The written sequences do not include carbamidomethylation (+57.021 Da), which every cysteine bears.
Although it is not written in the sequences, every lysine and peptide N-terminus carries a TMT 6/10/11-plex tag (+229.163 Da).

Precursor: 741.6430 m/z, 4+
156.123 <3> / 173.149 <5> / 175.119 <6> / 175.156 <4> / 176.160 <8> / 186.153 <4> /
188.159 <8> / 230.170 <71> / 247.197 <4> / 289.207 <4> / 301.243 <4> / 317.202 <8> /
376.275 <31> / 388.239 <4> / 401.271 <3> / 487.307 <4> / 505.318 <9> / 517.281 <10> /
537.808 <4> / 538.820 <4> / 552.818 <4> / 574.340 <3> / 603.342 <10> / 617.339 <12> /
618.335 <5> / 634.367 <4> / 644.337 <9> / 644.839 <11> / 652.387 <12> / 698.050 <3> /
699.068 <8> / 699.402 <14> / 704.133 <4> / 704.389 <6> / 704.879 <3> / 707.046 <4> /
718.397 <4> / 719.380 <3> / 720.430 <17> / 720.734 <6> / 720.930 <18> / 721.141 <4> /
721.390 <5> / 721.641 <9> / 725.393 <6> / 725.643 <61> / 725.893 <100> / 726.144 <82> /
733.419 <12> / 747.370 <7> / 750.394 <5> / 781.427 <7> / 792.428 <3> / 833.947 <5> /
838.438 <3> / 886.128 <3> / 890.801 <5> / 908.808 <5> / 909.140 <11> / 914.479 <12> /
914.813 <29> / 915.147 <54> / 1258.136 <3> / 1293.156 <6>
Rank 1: SAETEKEM(+15.99)ANMKEEFEK - 80% or SAETEKEMANM(+15.99)KEEFEK - 15%
Localization is not certain.
Protein's organism: Mus musculus
What each peak is for the leading candidate: 725.89 = precursor-64(4+) M+1; 726.14 = precursor-64(4+) M+2; 230.17 = whole tag; 725.64 = precursor-64(4+); 376.28 = y1; 652.39 = y3; 617.34 = b7(2+); 644.84 = y15(4+); 517.28 = b3; 505.32 = y2; 317.20 = b1; 781.43 = y4; 747.37 = b5; 618.34 = b4; 388.24 = b2; 552.82 = b6(2+); 487.31 = y2-18; 289.21 = a1; 634.37 = y6(2+); 792.43 = y9(2+); 719.38 = a5

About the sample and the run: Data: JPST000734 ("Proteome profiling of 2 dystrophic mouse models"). Taxon: Mus musculus. Recorded for this sample: strain: C57BL/6 background; material: tibialis anterior muscle; health: mixed: healthy and Duchenne muscular dystrophy models; multiplexed genotypes: wild type, mdx, mdx52 (3 mice each); fraction: IEF fraction 57. Digest: trypsin. Acquired on Q Exactive with HCD.